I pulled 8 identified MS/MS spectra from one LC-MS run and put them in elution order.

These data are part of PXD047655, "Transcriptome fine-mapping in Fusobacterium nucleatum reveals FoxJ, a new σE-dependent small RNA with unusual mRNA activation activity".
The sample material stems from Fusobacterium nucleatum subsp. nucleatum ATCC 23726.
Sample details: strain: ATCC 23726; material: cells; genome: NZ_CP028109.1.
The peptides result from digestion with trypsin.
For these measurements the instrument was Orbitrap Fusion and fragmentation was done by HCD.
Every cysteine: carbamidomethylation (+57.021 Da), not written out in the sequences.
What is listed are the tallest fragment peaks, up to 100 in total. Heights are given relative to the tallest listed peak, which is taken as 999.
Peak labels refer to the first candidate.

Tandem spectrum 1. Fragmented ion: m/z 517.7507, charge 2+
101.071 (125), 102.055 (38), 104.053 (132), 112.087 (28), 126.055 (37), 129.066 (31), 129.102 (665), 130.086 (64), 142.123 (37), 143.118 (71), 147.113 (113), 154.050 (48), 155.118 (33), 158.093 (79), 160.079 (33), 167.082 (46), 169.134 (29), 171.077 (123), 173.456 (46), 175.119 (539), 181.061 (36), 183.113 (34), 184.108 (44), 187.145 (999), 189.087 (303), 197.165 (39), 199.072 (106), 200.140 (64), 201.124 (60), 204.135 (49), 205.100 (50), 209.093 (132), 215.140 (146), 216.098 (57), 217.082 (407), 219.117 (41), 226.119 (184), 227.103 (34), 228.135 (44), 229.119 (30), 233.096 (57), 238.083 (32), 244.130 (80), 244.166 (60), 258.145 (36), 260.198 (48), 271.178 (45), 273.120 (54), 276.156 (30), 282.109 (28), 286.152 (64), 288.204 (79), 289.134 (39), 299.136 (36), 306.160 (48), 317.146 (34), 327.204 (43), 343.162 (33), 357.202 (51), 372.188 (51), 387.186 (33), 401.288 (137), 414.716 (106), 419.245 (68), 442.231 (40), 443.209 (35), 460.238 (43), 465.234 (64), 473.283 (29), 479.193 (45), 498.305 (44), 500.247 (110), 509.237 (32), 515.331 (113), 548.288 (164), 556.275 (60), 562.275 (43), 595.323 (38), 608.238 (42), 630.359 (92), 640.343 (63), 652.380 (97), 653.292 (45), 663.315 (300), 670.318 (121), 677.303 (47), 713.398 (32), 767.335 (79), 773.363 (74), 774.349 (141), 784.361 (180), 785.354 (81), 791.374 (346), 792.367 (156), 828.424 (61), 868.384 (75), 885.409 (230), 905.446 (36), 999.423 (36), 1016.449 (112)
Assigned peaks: 175.119 = y1 +R | 306.160 = y2 +M | 419.245 = y3 +L | 548.288 = y4 +E | 663.315 = y5 +D | 791.374 = y6 +Q | 460.238 = y7 2+ +K | 244.130 = b2 +DK | 372.188 = b3 +Q | 158.093 = y1-NH3 | 289.134 = y2-NH3 | 773.363 = y6-H2O | 774.349 = y6-NH3 | 387.186 = y6-H2O 2+ | 226.119 = b2-H2O | 227.103 = b2-NH3 | 509.237 = precursor-NH3 2+ | 101.071 = immonium Q | 102.055 = immonium E | 104.053 = immonium M | 112.087 = immonium R-NH3
Candidate: DKQDELMR
Confidence: near certain

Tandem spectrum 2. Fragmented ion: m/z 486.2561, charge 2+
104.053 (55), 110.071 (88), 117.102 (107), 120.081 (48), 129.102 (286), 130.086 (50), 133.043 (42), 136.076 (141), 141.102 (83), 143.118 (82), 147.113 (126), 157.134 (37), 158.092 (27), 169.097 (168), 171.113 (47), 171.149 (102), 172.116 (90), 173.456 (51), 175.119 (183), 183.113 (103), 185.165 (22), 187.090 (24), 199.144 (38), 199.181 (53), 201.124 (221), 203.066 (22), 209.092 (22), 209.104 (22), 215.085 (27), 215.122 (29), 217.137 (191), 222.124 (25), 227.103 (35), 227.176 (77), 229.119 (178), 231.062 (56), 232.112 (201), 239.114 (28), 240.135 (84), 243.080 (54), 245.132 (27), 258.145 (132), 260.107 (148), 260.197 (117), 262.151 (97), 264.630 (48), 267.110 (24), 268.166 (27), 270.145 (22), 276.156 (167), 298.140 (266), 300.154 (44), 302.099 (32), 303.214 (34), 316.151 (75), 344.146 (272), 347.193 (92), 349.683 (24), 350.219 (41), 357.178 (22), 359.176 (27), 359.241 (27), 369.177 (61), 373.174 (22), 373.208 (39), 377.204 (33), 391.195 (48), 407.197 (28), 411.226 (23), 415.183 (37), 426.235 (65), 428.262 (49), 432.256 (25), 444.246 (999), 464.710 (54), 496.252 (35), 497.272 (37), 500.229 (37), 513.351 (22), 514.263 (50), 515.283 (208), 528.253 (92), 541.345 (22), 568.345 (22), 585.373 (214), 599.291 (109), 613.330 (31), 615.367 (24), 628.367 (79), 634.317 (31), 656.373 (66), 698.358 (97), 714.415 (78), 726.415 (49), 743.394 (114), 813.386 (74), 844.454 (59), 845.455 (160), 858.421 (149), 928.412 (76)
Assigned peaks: 147.113 = y1 +K | 276.156 = y2 +E | 347.193 = y3 +A | 444.246 = y4 +P | 515.283 = y5 +A | 258.145 = y5 2+ | 628.367 = y6 +L | 743.394 = y7 +D | 858.421 = y8 +D | 229.119 = b2 +ID | 344.146 = b3 +D | 129.102 = y1-H2O | 130.086 = y1-NH3 | 426.235 = y4-H2O | 497.272 = y5-H2O | 201.124 = a2 | 316.151 = a3 | 240.135 = internal APA | 298.140 = internal PAE | 300.154 = internal DLA | 369.177 = internal APAE | 415.183 = internal DDLA
Candidate: IDDLAPAEK
Confidence: near certain

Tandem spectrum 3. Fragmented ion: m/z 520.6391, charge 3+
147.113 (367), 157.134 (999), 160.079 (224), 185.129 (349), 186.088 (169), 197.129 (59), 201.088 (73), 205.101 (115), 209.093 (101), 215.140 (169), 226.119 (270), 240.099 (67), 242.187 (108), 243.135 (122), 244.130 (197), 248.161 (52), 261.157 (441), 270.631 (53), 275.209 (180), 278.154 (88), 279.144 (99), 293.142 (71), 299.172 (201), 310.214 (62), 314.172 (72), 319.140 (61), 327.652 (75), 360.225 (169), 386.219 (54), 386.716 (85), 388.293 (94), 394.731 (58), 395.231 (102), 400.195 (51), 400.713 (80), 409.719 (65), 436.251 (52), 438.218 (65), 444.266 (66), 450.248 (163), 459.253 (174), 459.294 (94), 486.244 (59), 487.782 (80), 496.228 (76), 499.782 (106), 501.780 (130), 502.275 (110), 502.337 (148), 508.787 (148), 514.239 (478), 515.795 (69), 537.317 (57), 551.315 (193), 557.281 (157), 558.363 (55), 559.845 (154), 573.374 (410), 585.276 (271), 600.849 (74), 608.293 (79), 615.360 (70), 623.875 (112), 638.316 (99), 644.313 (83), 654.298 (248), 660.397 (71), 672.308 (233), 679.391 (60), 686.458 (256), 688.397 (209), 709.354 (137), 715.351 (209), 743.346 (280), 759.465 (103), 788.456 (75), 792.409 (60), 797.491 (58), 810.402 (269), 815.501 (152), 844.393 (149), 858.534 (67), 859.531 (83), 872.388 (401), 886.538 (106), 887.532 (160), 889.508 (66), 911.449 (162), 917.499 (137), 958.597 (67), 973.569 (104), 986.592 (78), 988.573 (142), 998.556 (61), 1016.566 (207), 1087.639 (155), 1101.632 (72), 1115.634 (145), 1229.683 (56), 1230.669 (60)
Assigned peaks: 147.113 = y1 +K | 261.157 = y2 +N | 360.225 = y3 +V | 459.294 = y4 +V | 558.363 = y5 +V | 559.845 = y10 2+ | 623.875 = y11 2+ +Q | 688.397 = y12 2+ +E | 185.129 = b2 +AL | 314.172 = b3 +E | 792.409 = b7 | 501.780 = b9 2+ +PI | 551.315 = b10 2+ +V | 600.849 = b11 2+ +V | 244.130 = y2-NH3 | 615.360 = y11-NH3 2+ | 679.391 = y12-H2O 2+ | 157.134 = a2 | 310.214 = internal PIV
Candidate: ALEQGHRPIVVVNK
Confidence: near certain
Likely interfering peptide: ERNNASAEIANLKK (3+), giving 275.209 = y2 | 388.293 = y3 | 400.195 = b3 | 502.337 = y4 | 514.239 = b4 | 573.374 = y5 | 585.276 = b5 | 672.308 = b6 | 686.458 = y6 | 743.346 = b7 | 815.501 = y7 | 872.388 = b8 | 886.538 = y8 | 973.569 = y9

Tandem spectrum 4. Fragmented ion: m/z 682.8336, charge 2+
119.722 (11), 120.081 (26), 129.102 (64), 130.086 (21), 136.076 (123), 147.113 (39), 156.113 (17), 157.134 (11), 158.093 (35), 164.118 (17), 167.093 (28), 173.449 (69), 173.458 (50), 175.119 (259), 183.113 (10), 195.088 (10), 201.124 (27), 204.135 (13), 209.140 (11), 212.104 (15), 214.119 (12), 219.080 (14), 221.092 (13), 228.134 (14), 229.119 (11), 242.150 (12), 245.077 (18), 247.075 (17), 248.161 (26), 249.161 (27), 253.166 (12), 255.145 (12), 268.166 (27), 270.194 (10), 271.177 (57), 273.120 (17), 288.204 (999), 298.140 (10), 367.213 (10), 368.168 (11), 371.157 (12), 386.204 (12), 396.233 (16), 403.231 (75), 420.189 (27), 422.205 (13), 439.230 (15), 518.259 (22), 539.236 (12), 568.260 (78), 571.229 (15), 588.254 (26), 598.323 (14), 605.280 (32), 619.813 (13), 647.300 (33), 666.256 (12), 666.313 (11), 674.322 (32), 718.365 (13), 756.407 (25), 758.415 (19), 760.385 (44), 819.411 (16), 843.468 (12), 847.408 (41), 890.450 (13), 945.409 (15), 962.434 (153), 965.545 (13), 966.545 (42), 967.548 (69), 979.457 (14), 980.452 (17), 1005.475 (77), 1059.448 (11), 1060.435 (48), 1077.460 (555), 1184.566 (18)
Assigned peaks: 175.119 = y1 +R | 288.204 = y2 +I | 403.231 = y3 +D | 518.259 = y4 +D | 647.300 = y5 +E | 760.385 = y6 +I | 221.092 = b2 +YG | 605.280 = b5 +NNR | 718.365 = b6 +I | 847.408 = b7 +E | 962.434 = b8 +D | 1077.460 = b9 +D | 539.236 = b9 2+ | 158.093 = y1-NH3 | 270.194 = y2-H2O | 271.177 = y2-NH3 | 386.204 = y3-NH3 | 1184.566 = y10-NH3 | 588.254 = b5-NH3 | 945.409 = b8-NH3 | 1059.448 = b9-H2O | 1060.435 = b9-NH3 | 819.411 = a7 | 674.322 = precursor-NH3 2+ | 201.124 = internal DI-CO | 229.119 = internal DI | 245.077 = internal ED | 136.076 = immonium Y
Candidate: YGNNRIEDDIR
Confidence: near certain

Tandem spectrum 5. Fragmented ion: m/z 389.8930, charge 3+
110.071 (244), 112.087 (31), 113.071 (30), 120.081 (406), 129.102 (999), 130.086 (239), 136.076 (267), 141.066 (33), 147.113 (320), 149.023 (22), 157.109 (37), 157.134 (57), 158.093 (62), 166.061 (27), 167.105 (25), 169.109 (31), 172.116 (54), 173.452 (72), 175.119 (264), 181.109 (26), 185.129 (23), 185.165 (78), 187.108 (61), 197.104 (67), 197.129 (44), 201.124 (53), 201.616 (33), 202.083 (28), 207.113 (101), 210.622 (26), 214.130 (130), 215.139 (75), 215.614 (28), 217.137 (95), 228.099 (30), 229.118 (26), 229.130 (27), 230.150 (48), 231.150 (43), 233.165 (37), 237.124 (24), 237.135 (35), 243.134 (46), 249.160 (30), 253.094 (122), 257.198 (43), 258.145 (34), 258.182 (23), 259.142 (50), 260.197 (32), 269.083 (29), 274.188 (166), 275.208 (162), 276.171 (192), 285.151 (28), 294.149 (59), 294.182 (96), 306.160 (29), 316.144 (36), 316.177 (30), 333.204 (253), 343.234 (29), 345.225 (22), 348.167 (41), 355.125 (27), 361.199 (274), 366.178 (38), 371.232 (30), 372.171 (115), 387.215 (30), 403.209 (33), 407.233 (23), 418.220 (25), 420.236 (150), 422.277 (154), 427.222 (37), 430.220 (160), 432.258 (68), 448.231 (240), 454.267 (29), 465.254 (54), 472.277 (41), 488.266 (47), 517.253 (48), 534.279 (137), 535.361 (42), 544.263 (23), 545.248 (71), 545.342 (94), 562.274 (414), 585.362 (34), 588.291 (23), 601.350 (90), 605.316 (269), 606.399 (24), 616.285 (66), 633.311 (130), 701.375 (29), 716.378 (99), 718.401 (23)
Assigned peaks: 147.113 = y1 +K | 275.208 = y2 +K | 422.277 = y3 +F | 535.361 = y4 +I | 606.399 = y5 +A | 214.130 = b2 +RG | 361.199 = b3 +F | 448.231 = b4 +S | 562.274 = b5 +N | 633.311 = b6 +A | 129.102 = y1-H2O | 130.086 = y1-NH3 | 257.198 = y2-H2O | 258.182 = y2-NH3 | 197.104 = b2-NH3 | 430.220 = b4-H2O | 215.614 = b4-H2O 2+ | 544.263 = b5-H2O | 545.248 = b5-NH3 | 616.285 = b6-NH3 | 333.204 = a3 | 420.236 = a4 | 534.279 = a5 | 605.316 = a6 | 112.087 = immonium R-NH3 | 120.081 = immonium F
Candidate: RGFSNAIFKK
Confidence: near certain

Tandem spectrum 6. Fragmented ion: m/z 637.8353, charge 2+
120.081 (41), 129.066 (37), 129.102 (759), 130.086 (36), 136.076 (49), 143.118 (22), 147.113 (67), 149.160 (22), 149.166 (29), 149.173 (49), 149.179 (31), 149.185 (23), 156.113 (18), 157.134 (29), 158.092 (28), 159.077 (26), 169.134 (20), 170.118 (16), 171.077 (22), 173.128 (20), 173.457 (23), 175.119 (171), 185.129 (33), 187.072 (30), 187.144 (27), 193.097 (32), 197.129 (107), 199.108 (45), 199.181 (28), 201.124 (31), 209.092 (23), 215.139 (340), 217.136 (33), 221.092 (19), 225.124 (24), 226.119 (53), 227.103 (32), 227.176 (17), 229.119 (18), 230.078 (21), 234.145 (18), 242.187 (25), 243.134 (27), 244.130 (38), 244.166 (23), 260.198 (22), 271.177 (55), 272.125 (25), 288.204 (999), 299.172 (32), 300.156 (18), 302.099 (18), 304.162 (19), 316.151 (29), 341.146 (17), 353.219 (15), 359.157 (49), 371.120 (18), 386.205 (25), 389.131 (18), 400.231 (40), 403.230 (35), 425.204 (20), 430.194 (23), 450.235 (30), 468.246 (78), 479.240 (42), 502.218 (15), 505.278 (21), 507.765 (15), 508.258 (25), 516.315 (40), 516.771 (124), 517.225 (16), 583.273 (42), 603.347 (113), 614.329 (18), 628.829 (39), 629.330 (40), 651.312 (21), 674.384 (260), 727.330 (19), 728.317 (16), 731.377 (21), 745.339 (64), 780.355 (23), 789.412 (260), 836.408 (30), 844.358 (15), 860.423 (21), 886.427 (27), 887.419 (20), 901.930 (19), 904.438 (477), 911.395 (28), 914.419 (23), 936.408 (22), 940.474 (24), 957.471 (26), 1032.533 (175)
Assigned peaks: 175.119 = y1 +R | 288.204 = y2 +L | 403.230 = y3 +D | 516.315 = y4 +L | 603.347 = y5 +S | 674.384 = y6 +A | 789.412 = y7 +D | 904.438 = y8 +D | 1032.533 = y9 +K | 516.771 = y9 2+ | 243.134 = b2 +EI | 158.092 = y1-NH3 | 271.177 = y2-NH3 | 386.205 = y3-NH3 | 886.427 = y8-H2O | 887.419 = y8-NH3 | 507.765 = y9-H2O 2+ | 508.258 = y9-NH3 2+ | 225.124 = b2-H2O | 353.219 = b3-H2O | 468.246 = b4-H2O | 583.273 = b5-H2O | 215.139 = a2 | 628.829 = precursor-H2O 2+ | 159.077 = internal AS | 173.128 = internal SL-CO | 187.072 = internal DA | 201.124 = internal SL | 229.119 = internal LD | 242.187 = internal IK | 244.130 = internal KD | 302.099 = internal DDA | 316.151 = internal SLD | 359.157 = internal KDD | 389.131 = internal DDAS | 430.194 = internal KDDA | 629.330 = precursor-H2O 2+ isotope
Candidate: EIKDDASLDLR
Confidence: near certain

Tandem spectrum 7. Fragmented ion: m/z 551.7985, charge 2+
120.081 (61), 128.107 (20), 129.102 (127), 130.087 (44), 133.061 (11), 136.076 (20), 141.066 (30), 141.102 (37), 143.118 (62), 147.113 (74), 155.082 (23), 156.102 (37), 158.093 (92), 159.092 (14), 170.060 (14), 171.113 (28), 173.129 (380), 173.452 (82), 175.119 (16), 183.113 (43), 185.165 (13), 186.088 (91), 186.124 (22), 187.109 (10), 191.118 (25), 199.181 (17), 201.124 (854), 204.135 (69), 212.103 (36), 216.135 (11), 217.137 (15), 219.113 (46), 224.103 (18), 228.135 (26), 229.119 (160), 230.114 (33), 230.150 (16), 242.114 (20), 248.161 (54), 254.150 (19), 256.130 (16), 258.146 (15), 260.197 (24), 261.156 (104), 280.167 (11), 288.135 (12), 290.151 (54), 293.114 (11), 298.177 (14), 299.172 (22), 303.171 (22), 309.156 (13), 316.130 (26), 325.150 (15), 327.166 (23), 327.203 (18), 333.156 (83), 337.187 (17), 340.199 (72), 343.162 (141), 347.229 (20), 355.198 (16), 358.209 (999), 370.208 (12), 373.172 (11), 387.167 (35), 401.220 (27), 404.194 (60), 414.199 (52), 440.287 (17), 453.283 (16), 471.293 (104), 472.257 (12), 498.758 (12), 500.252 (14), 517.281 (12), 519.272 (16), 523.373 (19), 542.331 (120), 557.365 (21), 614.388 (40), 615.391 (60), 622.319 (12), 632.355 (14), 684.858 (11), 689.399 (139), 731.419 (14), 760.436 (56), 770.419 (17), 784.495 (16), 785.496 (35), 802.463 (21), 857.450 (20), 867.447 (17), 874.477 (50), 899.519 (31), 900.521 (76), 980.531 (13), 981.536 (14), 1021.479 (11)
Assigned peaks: 147.113 = y1 +K | 204.135 = y2 +G | 261.156 = y3 +G | 358.209 = y4 +P | 471.293 = y5 +L | 542.331 = y6 +A | 689.399 = y7 +F | 760.436 = y8 +A | 874.477 = y9 +N | 229.119 = b2 +DI | 343.162 = b3 +N | 414.199 = b4 +A | 129.102 = y1-H2O | 130.087 = y1-NH3 | 186.124 = y2-H2O | 187.109 = y2-NH3 | 340.199 = y4-H2O | 857.450 = y9-NH3 | 325.150 = b3-H2O | 201.124 = a2 | 155.082 = internal PG | 158.093 = internal NA-CO | 186.088 = internal NA | 191.118 = internal AF-CO | 212.103 = internal PGG | 219.113 = internal AF | 228.135 = internal IN | 290.151 = internal AFA | 299.172 = internal INA | 333.156 = internal NAF | 404.194 = internal NAFA | 120.081 = immonium F
Candidate: DINAFALPGGK
Confidence: near certain
Likely interfering peptide: SIDGIGPSLIK (2+), giving 260.197 = y2 | 373.172 = b4 | 557.365 = y5 | 614.388 = y6 | 784.495 = y8 | 899.519 = y9

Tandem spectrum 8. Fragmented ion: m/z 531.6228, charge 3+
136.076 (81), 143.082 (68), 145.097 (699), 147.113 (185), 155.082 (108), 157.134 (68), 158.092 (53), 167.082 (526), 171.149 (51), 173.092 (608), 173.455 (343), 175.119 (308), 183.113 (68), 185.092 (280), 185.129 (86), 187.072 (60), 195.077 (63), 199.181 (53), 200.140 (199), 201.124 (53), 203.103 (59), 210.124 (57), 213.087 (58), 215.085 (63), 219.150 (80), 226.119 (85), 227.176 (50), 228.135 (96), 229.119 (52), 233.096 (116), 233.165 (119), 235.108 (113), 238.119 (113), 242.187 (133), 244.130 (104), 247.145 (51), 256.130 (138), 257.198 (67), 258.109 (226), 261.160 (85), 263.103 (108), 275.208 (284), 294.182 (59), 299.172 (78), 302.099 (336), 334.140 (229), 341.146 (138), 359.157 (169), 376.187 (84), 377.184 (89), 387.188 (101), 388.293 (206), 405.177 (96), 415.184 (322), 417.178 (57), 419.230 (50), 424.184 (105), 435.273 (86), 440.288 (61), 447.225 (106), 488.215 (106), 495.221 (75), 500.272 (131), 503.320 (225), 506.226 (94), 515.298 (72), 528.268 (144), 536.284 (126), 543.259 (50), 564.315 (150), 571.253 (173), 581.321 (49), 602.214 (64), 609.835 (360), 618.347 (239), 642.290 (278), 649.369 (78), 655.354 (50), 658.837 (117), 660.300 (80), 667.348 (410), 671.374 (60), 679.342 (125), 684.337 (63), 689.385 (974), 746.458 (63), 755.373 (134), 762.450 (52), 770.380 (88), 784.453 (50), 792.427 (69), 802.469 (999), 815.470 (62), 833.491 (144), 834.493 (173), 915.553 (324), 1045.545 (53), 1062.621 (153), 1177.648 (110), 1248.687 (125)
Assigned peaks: 147.113 = y1 +K | 275.208 = y2 +K | 388.293 = y3 +L | 503.320 = y4 +D | 618.347 = y5 +D | 689.385 = y6 +A | 802.469 = y7 +I | 915.553 = y8 +I | 1062.621 = y9 +F | 1177.648 = y10 +D | 1248.687 = y11 +A | 173.092 = b2 +AT | 257.198 = y2-H2O | 671.374 = y6-H2O | 784.453 = y7-H2O | 155.082 = b2-H2O | 256.130 = b3-H2O | 660.300 = b7-H2O | 145.097 = a2 | 226.119 = internal TAA-H2O | 244.130 = internal TAA | 258.109 = internal AAD | 302.099 = internal ADD | 334.140 = internal ADF | 359.157 = internal TAAD | 376.187 = internal DFI | 405.177 = internal AADF | 415.184 = internal IADD | 447.225 = internal ADFI
Candidate: ATTAADFIIADDLKK
Confidence: near certain